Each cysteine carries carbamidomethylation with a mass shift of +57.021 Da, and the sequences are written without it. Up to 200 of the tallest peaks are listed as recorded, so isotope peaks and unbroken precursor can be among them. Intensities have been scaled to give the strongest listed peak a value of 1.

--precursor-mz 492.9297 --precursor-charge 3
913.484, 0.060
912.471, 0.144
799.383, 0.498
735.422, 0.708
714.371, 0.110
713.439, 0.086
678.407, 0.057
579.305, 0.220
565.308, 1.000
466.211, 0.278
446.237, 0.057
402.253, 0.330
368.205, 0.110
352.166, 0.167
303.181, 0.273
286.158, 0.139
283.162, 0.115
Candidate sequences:
- DVHNLYGLYVQR	0.99
PTMs: none | Chemical formula: C67H101N19O19 | Calculated mass: 1475.7521 Da | Order taken from the database: D1-H3, L5-Y6, Q11-R12
Annotation: 303.181 -> y2 +QR | 402.253 -> y3 +V | 565.308 -> y4 +Y | 283.162 -> y4++ | 678.407 -> y5 +L | 735.422 -> y6 +G | 352.166 -> b3 +DVH | 466.211 -> b4 +N | 799.383 -> b7 +LYG | 912.471 -> b8 +L | 286.158 -> y2-NH3

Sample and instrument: Biological source: Xenopus laevis. The sample: material: chromatin immunoprecipitate from sperm nuclei replicated in egg extract; extract: formaldehyde cross-linked chromatin immunoprecipitation, in-gel tryptic digest. The proteins had been digested by trypsin. Spectrometer: TripleTOF 4600.